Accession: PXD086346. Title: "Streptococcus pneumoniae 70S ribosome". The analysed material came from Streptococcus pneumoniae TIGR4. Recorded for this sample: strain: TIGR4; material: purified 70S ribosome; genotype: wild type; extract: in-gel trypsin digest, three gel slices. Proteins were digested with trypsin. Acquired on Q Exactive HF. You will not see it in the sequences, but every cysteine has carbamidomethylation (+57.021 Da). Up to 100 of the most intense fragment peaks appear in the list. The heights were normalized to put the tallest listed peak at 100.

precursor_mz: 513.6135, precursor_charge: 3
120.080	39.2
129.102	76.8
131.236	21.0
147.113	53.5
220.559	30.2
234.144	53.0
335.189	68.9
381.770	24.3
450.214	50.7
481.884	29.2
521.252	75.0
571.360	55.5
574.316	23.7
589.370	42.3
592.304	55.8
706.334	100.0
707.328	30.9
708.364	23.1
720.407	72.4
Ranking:
1. KVLFTMINAADTSK (prob. 99%)
Chemical formula: C68H115N17O21S | Calculated monoisotopic mass: 1537.8174 Da | Error: +0.8 ppm | Intensity explained: 74% | Bond coverage: 8 of 13 | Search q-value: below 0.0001 | Measured neutral mass: 1537.819 Da | Order taken from the database: K1-T5, N8-A9
Ion assignments:
- 120.080: F immonium
- 129.102: y1-H2O+
- 147.113: y1+
- 234.144: y2+
- 335.189: y3+
- 450.214: y4+
- 521.252: y5+
- 571.360: b5-H2O+
- 589.370: b5+
- 706.334: y7+
- 720.407: b6+